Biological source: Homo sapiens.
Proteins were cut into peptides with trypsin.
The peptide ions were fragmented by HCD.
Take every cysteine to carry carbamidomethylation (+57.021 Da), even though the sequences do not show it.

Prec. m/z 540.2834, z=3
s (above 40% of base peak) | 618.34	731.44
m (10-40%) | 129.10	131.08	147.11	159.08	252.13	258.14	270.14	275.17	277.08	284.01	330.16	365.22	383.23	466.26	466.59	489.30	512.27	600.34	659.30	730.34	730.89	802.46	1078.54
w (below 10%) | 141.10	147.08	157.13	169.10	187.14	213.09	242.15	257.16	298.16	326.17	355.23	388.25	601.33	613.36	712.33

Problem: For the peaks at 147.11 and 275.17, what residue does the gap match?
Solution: The step is 128.06; glutamine (Q) has residue mass 128.06 and matches it.

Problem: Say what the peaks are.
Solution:
y1 147.11
y2 275.17
y3 388.25
y4 489.30
y5 618.34
y7 802.46
y9 1078.54
y13^2 730.89
b2 159.08
y1-18 129.10
y2-18 257.16
y2-17 258.14
y5-18 600.34
a2 131.08
internal PA-28 141.10
internal PA 169.10
internal LQ 242.15
internal PAT-18 252.13
internal PAT 270.14
internal EM[+15.9949] 277.08
internal PATI 383.23
internal PATIE 512.27
internal PATIEM[+15.9949] 659.30

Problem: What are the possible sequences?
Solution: ASPATIEM[+15.9949]AIETLQK, probability 99%

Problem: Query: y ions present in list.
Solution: y1, y2, y3, y4, y5, y7, y9 and y13.

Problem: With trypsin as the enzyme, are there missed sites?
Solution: It has none.